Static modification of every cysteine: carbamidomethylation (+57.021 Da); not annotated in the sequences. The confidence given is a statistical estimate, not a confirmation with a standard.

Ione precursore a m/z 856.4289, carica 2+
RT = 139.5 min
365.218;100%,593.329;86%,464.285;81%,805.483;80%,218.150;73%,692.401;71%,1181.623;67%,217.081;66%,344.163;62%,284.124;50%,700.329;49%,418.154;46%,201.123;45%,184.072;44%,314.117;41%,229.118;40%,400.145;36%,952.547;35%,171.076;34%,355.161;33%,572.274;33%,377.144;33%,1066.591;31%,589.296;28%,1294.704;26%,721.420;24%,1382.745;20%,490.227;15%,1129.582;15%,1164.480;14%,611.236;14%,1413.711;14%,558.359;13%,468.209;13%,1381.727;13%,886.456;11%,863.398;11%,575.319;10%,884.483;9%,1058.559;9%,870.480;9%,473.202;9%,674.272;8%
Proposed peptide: TDNSLDNFLVEVFAK
Probability: 99%
Molecular formula: C77H118N18O26
Theoretical neutral mass: 1710.8465 Da
Precursor mass error: -1.9 ppm
Bond coverage: 12 of 14
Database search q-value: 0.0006
Protein: Inter-alpha-trypsin inhibitor heavy chain H3 (LOC106565822, A0A1S3LD30)
Position in protein: 518-532
Species: Salmo salar
Order not fixed by the main ion series: T1-D2, A14-K15
Annotation: 365.218: y3, 593.329: y5, 464.285: y4, 805.483: y7, 218.150: y2, 692.401: y6, 1181.623: y10, 217.081: b2, 418.154: b4, 201.123: y2-NH3, 229.118: internal LD, 400.145: b4-H2O, 952.547: y8, 377.144: internal DNF, 1066.591: y9, 1294.704: y11, 490.227: internal LDNF, 1381.727: y12, 575.319: y5-H2O

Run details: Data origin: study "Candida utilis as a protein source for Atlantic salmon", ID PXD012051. The material is from Salmo salar. Experimental condition: material: blood plasma. Enzyme used for proteolysis: trypsin. The instrument was Q Exactive.